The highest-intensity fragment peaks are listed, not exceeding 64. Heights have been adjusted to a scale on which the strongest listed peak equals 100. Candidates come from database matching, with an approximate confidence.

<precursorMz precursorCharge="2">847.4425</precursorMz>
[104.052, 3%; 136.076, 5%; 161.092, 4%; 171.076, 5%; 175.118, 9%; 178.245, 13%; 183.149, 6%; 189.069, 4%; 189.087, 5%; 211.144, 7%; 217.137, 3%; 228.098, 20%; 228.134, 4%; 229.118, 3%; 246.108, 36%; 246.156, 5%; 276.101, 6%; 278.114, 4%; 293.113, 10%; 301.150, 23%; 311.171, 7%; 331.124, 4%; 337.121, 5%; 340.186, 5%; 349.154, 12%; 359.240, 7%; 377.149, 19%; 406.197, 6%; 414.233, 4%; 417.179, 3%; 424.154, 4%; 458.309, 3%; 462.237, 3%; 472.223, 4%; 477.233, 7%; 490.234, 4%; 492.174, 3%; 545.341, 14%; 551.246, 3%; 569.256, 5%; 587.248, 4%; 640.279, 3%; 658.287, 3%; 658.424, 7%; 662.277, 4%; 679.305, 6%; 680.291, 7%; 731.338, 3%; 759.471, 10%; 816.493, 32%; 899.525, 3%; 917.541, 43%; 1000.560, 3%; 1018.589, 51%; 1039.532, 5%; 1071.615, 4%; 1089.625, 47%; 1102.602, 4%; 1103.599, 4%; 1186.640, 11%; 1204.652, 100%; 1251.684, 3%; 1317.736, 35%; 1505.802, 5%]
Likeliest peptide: TSGMIDATTGTISVIAR (near certain, 99%)
Formula: C70H124N20O26S; Precursor error: -0.7 ppm; Matched intensity: 75%; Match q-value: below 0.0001; Neutral mass: 1692.870 Da; Order not shown by the fragments: T1-S2
Assignments: M immonium at 104.052 | a2 at 161.092 | b2-H2O at 171.076 | y1 at 175.118 | int GM at 189.069 | b2 at 189.087 | b3-H2O at 228.098 | int ID at 229.118 | b3 at 246.108 | y2 at 246.156 | int SGM at 276.101 | a4 at 349.154 | y3 at 359.240 | b4 at 377.149 | int GMID at 417.179 | y4 at 458.309 | a5 at 462.237 | b5-H2O at 472.223 | b5 at 490.234 | y5 at 545.341 | b6-H2O at 587.248 | b7-H2O at 658.287 | y6 at 658.424 | y7 at 759.471 | y8 at 816.493 | y9-H2O at 899.525 | y9 at 917.541 | y10 at 1018.589 | y11-H2O at 1071.615 | y11 at 1089.625 | y12-H2O at 1186.640 | y12 at 1204.652 | y13 at 1317.736 | y15 at 1505.802

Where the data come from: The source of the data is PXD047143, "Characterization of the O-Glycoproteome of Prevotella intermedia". Organism of origin: Prevotella intermedia ATCC 25611 = DSM 20706. Sample details: strain: ATCC 25611. Proteins were cut into peptides with trypsin. Data acquired on Orbitrap Fusion Lumos.